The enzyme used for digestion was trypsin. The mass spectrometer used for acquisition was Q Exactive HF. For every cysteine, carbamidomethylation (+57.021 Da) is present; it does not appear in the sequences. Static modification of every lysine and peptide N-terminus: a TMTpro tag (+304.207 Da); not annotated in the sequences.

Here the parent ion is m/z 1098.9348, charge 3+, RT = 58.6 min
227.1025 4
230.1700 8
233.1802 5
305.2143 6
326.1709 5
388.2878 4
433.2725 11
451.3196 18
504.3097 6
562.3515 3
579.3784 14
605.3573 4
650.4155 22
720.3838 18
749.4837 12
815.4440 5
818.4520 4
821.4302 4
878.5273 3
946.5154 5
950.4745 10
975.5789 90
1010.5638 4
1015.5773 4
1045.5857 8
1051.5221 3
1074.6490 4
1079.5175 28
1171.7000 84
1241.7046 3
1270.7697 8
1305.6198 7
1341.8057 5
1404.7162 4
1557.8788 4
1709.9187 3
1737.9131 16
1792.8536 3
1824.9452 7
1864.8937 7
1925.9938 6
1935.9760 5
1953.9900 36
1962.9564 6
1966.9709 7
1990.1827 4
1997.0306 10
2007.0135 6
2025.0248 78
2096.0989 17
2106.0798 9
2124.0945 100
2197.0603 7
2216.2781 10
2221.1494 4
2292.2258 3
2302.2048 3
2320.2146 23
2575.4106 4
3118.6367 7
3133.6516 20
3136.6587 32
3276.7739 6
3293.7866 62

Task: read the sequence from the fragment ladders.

The 3+ precursor ion, m/z 1098.9348, has neutral mass 3293.783 Da.

From a start of water plus a proton (19.018), the y ions read from the C-terminal end:
y1 451.3196: +432.3018 = K(+304.21)
y2 579.3784: +128.0588 = Q
y3 650.4155: +71.0371 = A
y4 749.4837: +99.0682 = V
y5 878.5273: +129.0436 = E
y6 975.5789: +97.0516 = P
y7 1074.6490: +99.0701 = V
y8 1171.7000: +97.0510 = P
y9 1270.7697: +99.0697 = V
y10 1341.8057: +71.0360 = A
y12 1557.8788: +216.0731 = possibly D + T, or E + S (order not shown)
y13 1990.1827: +432.3039 = K(+304.21)
y15 2216.2781: +226.0954 = possibly E + P (order not shown)
y(n) 2575.4106: +359.1325 = a gap, left open
From the end of the y ladder to the whole peptide (MH+): 719.38 = a gap, left open

The b series goes from the N-terminus, and its starting value is a proton (1.007):
b1 433.2725: +432.2652 = Q with the terminal +304.21
b2 504.3097: +71.0372 = A
b3 605.3573: +101.0476 = T
b4 720.3838: +115.0265 = D
b5 821.4302: +101.0464 = T
b6 950.4745: +129.0443 = E
b7 1079.5175: +129.0430 = E
b9 1305.6198: +226.1023 = possibly E + P (order not shown)
b10 1737.9131: +432.2933 = K(+304.21)
b11 1824.9452: +87.0321 = S
b12 1953.9900: +129.0448 = E
b13 2025.0248: +71.0348 = A
b14 2124.0945: +99.0697 = V
b15 2221.1494: +97.0549 = P
b16 2320.2146: +99.0652 = V

Combined: QATDTEE{226.1023}KSEAVPVPEVAQK. These steps give only the mass of each gap.

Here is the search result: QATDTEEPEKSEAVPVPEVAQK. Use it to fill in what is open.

226.1023: PE, 226.095 by calculation
Whole peptide: calculated 3293.781 Da, measured 3293.783.

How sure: very strong
Peak annotations:
451.3196  y1
579.3784  y2
650.4155  y3
749.4837  y4
878.5273  y5
975.5789  y6
1074.6490  y7
1171.7000  y8
1270.7697  y9
1341.8057  y10
1557.8788  y12
1990.1827  y13
2216.2781  y15
2575.4106  y18
433.2725  b1
504.3097  b2
605.3573  b3
720.3838  b4
821.4302  b5
950.4745  b6
1079.5175  b7
1305.6198  b9
1737.9131  b10
1824.9452  b11
1953.9900  b12
2025.0248  b13
2124.0945  b14
2221.1494  b15
2320.2146  b16
562.3515  y2-NH3
1935.9760  b12-H2O
2007.0135  b13-H2O
2106.0798  b14-H2O
2302.2048  b16-H2O
1051.5221  a7
1709.9187  a10
1925.9938  a12
1997.0306  a13
2096.0989  a14
2292.2258  a16
227.1025  internal-EP
326.1709  internal-VPE
946.5154  internal-PEKSEA
305.2143  whole tag